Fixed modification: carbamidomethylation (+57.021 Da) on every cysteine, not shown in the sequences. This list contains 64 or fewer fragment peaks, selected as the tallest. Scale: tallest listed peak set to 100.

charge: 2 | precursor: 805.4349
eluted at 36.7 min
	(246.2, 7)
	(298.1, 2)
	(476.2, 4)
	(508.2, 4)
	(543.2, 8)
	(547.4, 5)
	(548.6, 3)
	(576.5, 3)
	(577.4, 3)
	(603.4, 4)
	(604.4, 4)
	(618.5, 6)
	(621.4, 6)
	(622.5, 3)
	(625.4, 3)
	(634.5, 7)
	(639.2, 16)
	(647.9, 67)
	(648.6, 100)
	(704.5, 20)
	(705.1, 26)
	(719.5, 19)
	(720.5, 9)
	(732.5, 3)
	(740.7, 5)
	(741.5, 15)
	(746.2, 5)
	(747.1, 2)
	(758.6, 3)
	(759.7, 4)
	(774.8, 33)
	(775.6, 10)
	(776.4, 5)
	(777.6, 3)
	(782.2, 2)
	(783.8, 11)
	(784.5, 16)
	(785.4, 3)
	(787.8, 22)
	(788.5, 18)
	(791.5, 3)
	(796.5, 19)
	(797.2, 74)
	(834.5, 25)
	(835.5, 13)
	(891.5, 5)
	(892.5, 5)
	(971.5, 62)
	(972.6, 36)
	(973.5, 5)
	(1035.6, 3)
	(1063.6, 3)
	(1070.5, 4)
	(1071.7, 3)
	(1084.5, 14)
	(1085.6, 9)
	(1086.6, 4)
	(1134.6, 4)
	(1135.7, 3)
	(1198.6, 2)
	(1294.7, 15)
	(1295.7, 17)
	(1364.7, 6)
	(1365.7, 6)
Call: TTLPLLHDTAATEAR
Confidence in the match: 0.99
Calculated mass: 1608.8471 Da; Mass error: +5.0 ppm; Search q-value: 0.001; Source protein: UspA domain-containing protein (RL2269, Q1MH06); Location: 116-130; Precursor neutral mass: 1608.855 Da; Order taken from the database: P4-L5, T9-A10, T12-E13, A14-R15
Matched peaks:
y_2 246.2
y_4 476.2
y_5 547.4
y_7 719.5
y_8 834.5
y_9 971.5
y_10 1084.5
y_12 1294.7
y_12 2+ 647.9
y_13 2+ 704.5
b_7 776.4
b_8 891.5
b_10 1063.6
b_11 1134.6
b_13 1364.7
b_3-H2O 298.1
b_6-H2O 621.4
b_7-H2O 758.6
a_10 1035.6
parent-H2O 2+ 796.5
b_6-H2O M+1 622.5
y_7 M+1 720.5
b_7 M+1 777.6
y_8 M+1 835.5
y_9 M+1 972.6
y_10 M+1 1085.6
b_11 M+1 1135.7
b_13 M+1 1365.7

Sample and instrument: Sample from Rhizobium johnstonii 3841. Experimental condition: strain: 3841; material: bacterial cells (nodule bacteroids mixed with free-living cells); mix: unlabelled pea nodule bacteroids vs 15N-labelled free-living cells (AMS with succinate). Cleavage enzyme: trypsin. Mass spectrometer: LTQ Orbitrap. Fragmentation method: CID. Expect fragment mass errors of up to 0.5 m/z.